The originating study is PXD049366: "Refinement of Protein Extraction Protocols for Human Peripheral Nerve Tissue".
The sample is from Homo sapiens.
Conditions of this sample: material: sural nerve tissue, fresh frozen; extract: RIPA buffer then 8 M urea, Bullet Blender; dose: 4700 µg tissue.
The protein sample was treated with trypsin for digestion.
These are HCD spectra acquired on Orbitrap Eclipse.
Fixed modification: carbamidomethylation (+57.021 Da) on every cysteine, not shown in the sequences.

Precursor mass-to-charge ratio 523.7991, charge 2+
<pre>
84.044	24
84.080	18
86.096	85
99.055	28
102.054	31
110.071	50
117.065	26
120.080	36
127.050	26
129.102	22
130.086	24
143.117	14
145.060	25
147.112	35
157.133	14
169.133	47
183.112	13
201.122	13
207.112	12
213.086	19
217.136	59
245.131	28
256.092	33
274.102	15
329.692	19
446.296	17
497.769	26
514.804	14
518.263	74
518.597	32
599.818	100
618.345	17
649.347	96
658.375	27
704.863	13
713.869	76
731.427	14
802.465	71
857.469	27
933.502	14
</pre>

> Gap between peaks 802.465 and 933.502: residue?
Taking the difference yields 131.037, in agreement with methionine (M), residue mass 131.040.

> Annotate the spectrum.
y1 +K	147.112
y5	618.345
y6 +I	731.427
y7 +A	802.465
y8 +M	933.502
b2 +IM	245.131
y1-H2O	129.102
y1-NH3	130.086
a2	217.136
imm E-H2O	84.044
imm K-NH3	84.080
imm L/I	86.096
imm E	102.054

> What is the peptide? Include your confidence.
IMAIEQTIK
Match confidence: high, 99%